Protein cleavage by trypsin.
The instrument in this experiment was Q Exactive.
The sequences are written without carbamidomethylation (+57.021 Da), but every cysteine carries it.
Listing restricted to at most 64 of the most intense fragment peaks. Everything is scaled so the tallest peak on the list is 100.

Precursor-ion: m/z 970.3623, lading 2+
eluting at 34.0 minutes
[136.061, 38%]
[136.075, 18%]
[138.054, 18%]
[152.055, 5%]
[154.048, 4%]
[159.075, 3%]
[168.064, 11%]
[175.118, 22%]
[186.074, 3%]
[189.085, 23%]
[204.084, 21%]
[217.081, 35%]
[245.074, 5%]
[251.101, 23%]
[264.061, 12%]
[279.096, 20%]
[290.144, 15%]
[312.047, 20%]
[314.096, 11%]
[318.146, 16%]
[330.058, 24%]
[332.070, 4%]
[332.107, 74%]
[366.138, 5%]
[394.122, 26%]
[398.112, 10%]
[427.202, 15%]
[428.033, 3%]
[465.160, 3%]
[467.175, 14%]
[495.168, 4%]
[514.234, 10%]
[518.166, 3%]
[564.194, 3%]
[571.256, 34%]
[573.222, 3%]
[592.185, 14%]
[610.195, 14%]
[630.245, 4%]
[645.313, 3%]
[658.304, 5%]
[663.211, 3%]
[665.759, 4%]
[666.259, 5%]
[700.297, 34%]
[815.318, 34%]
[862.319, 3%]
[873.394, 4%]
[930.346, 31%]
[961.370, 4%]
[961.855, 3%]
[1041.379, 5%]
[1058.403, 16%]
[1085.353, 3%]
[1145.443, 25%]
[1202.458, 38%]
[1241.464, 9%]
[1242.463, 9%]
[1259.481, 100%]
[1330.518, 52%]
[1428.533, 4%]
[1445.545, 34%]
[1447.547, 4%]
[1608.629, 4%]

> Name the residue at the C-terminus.
R = arginine.

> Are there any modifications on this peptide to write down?
No, none.

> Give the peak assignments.
y1 at 175.118; y2 at 290.144; y3 at 427.202; y4 at 514.234; y5 at 571.256; y6 at 700.297; y7 at 815.318; y8 at 930.346; y9 at 1058.403; y10 at 1145.443; y10++ at 573.222; y11 at 1202.458; y12 at 1259.481; y12++ at 630.245; y13 at 1330.518; y13++ at 665.759; y14 at 1445.545; y16++ at 862.319; b2 at 217.081; b3 at 332.107; b4 at 495.168; b5 at 610.195; y9-NH3 at 1041.379; y12-H2O at 1241.464; y12-NH3 at 1242.463; b3-H2O at 314.096; b5-H2O at 592.185; a2 at 189.085; a4 at 467.175; ED internal at 245.074; DY-CO internal at 251.101; DY internal at 279.096; DYD internal at 394.122; DYDA internal at 465.160; imm. Y at 136.075; y13++ M+1 at 666.259

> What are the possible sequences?
#1 SEDYDAGGSQDDEGSHDR, probability 99%